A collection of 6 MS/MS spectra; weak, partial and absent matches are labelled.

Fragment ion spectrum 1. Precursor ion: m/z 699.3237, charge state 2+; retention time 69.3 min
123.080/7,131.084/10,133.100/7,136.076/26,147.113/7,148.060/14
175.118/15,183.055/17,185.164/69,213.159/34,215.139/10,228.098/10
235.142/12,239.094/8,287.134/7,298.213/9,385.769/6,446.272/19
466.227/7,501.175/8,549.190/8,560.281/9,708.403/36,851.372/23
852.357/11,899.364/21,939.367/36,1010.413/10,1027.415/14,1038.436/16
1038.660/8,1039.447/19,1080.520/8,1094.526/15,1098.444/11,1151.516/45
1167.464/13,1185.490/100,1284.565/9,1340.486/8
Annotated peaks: 148.060 y1, 899.364 y8, 1027.415 y9, 1098.444 y10, 1185.490 y11, 1284.565 y12, 213.159 b2, 1151.516 b11, 1167.464 y11-H2O, 185.164 a2, 287.134 internal SAQ
Candidate: IVSAQSLAEDDVE plus a sodium ion in place of a proton (+21.982 Da), site not determined
How sure: 90%
Species: Homo sapiens

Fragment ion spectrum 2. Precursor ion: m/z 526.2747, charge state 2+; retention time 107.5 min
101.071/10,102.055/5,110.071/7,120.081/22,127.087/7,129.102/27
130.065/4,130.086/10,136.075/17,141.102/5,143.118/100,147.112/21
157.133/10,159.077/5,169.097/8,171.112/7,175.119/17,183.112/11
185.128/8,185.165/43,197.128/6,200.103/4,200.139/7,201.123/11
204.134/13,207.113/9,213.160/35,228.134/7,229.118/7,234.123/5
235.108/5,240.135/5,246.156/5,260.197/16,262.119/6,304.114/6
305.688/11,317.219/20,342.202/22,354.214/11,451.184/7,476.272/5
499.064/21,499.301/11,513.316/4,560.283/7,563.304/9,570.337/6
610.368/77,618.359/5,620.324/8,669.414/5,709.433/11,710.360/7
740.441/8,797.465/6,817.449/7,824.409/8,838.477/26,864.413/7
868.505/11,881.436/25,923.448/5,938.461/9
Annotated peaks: none
Candidate: no peptide assigned

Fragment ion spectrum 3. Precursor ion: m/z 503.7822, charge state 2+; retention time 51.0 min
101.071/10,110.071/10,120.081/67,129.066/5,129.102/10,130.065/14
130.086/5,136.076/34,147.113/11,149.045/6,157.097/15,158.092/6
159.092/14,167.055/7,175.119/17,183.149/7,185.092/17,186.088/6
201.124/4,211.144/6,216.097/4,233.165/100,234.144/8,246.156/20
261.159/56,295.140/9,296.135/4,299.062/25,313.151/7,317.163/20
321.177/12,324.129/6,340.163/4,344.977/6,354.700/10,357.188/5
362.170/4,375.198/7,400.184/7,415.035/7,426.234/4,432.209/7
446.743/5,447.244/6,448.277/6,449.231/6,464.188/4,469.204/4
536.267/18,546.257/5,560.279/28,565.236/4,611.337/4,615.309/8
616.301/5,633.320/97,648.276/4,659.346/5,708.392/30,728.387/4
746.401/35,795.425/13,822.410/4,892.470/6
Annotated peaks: 147.113 y1, 234.144 y2, 321.177 y3, 449.231 y4, 536.267 y5, 633.320 y6, 317.163 y6²⁺, 746.401 y7, 261.159 b2, 129.102 y1-H2O, 130.086 y1-NH3, 432.209 y4-NH3, 615.309 y6-H2O, 728.387 y7-H2O, 233.165 a2, 157.097 internal PS-CO, 183.149 internal LP-CO, 185.092 internal PS, 211.144 internal LP, 216.097 internal SQ, 295.140 internal PSQ-H2O, 313.151 internal PSQ, 400.184 internal PSQS, 426.234 internal LPSQ, 101.071 Q immonium, 120.081 F immonium
Candidate: FLLPSQSSK
How sure: 99%
Calculated monoisotopic mass: 1005.5495 Da; Precursor error: +0.3 ppm; Cleavages seen: 7 of 8; Species: Homo sapiens

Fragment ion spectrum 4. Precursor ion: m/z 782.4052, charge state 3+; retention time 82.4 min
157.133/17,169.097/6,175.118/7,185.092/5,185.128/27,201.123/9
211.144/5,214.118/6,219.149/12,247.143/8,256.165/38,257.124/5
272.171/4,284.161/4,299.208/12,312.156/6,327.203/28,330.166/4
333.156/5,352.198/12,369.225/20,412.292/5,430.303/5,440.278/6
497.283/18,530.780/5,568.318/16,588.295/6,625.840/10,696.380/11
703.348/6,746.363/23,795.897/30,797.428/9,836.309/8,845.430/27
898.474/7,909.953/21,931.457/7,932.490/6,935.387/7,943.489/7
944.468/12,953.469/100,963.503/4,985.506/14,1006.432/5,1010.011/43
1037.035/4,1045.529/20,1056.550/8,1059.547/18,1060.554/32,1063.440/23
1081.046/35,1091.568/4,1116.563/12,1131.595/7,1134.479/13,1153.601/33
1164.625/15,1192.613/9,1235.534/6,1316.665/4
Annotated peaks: none
Candidate: no confident match

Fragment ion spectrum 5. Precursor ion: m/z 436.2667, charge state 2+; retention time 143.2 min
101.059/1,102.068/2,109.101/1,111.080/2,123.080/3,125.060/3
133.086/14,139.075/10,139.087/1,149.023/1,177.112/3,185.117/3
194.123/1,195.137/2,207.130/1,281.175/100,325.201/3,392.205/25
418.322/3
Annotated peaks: none
Candidate: not identified

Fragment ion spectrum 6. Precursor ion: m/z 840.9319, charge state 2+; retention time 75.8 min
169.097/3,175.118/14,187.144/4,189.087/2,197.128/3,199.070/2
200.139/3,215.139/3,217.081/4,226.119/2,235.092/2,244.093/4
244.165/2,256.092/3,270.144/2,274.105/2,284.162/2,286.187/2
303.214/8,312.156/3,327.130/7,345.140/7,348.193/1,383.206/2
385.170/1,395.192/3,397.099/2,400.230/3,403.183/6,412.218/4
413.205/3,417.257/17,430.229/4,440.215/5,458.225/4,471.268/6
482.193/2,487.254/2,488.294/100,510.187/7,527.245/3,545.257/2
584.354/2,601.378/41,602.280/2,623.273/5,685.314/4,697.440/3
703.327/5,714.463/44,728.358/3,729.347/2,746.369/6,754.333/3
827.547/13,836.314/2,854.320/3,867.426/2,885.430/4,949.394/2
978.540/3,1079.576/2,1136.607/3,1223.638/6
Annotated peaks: 175.118 y1, 303.214 y2, 417.257 y3, 488.294 y4, 601.378 y5, 714.463 y6, 827.547 y7, 978.540 y8, 1136.607 y10, 1223.638 y11, 244.093 b3, 345.140 b4, 458.225 b5, 545.257 b6, 602.280 b7, 703.327 b8, 854.320 b9, 286.187 y2-NH3, 400.230 y3-NH3, 471.268 y4-NH3, 584.354 y5-NH3, 697.440 y6-NH3, 327.130 b4-H2O, 440.215 b5-H2O, 527.245 b6-H2O, 685.314 b8-H2O, 836.314 b9-H2O, 949.394 b10-H2O, 430.229 a5, 187.144 internal TL-CO, 189.087 internal DT-CO, 197.128 internal TL-H2O, 199.070 internal DT-H2O, 215.139 internal TL, 217.081 internal DT, 256.092 internal GDT-H2O, 274.105 internal GDT
Candidate: AGDTLSGTC[Trioxidation]LLIANKR
How sure: 90%
Calculated monoisotopic mass: 1679.8512 Da; Precursor error: -1.2 ppm; Cleavages seen: 13 of 15; Species: Homo sapiens

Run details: Origin (species): Homo sapiens. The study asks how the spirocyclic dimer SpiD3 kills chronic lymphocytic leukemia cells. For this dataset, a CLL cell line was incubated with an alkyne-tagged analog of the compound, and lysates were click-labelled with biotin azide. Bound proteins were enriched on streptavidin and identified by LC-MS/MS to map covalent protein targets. Sample conditions: strain: OSU-CLL; material: cells; treatment: alkyne-tagged analog 19; time: 2 h; extract: click-chemistry biotin azide streptavidin pull-down, tryptic digest. Proteins were digested with trypsin. The mass spectrometer used was Orbitrap Fusion Lumos, with HCD as the fragmentation method.